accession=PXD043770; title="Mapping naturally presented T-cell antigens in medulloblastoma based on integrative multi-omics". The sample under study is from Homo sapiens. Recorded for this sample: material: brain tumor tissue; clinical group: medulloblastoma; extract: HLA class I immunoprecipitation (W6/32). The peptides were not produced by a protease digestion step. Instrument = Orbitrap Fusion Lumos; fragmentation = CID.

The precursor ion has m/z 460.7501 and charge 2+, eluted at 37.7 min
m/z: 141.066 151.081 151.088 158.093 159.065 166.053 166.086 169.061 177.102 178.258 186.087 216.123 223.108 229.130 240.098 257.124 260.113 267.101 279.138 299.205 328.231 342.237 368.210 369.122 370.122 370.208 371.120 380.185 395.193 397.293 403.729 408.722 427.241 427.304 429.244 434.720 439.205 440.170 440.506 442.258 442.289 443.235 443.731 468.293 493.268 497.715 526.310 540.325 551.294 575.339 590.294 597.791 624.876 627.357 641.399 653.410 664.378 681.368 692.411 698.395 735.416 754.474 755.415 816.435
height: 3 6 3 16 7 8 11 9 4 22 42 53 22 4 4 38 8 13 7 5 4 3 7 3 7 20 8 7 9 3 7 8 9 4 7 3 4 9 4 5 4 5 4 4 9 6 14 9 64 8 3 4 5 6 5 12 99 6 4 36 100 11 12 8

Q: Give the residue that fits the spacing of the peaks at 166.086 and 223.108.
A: Measured gap 57.022 versus residue mass 57.021: a match to glycine (G).

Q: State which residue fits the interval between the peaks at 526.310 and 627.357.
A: It works out to 101.047, which fits threonine (T) (residue mass 101.048).

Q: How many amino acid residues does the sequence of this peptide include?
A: A total of 9 residues.

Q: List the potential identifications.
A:
1. NAALRTAGF: near certain, 99%

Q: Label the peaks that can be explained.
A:
158.093	a_2
166.086	y_1
169.061	b_2-NH3
186.087	b_2
223.108	y_2
229.130	a_3
240.098	b_3-NH3
257.124	b_3
368.210	y_7^2
370.208	b_4
395.193	y_4
403.729	y_8^2
526.310	b_5
551.294	y_5
627.357	b_6
664.378	y_6
681.368	b_7-NH3
698.395	b_7
735.416	y_7
755.415	b_8

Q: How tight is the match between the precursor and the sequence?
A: The error is -2.1 ppm, given a calculated m/z of 460.7511.

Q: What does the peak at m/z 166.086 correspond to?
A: That's y_1 at m/z 166.086, in other words the last residue (F), charge 1+.

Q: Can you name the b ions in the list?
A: b2, b3, b4, b5, b6, b7 and b8.